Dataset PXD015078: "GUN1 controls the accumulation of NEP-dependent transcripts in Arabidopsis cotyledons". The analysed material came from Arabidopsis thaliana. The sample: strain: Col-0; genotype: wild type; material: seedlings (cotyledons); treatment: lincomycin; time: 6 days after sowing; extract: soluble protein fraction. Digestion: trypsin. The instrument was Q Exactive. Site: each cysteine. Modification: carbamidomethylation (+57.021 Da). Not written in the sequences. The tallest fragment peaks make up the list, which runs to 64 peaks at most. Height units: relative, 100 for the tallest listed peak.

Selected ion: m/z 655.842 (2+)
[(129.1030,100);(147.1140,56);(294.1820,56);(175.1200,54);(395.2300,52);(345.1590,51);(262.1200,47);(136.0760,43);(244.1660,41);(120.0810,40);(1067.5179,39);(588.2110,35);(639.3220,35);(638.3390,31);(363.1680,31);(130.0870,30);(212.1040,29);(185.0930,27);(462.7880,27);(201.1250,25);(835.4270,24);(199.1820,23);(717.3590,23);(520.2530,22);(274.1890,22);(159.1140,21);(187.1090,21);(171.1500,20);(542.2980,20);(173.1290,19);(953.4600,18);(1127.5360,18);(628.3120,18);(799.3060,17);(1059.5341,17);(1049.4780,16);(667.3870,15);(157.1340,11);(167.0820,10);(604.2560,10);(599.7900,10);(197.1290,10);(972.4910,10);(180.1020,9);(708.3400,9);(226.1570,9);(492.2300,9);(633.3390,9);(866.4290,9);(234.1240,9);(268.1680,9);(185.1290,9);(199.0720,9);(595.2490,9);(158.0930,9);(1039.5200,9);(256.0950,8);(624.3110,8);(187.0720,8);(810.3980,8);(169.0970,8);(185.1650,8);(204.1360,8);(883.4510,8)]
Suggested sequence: (fo)-ENDIRPISNPK
Confidence in the match: 40%
Could also be: ENDIRPIS(fo)NPK (30%)
Precursor neutral mass: 1309.669 Da
Marked peaks, taking the likeliest candidate: [(147.1140, "y1"), (244.1660, "y2"), (462.7880, "y8(2+)"), (866.4290, "b7"), (953.4600, "b8"), (1067.5179, "b9"), (129.1030, "y1-H2O"), (130.0870, "y1-NH3"), (226.1570, "y2-H2O"), (638.3390, "y6-NH3"), (1039.5200, "a9")]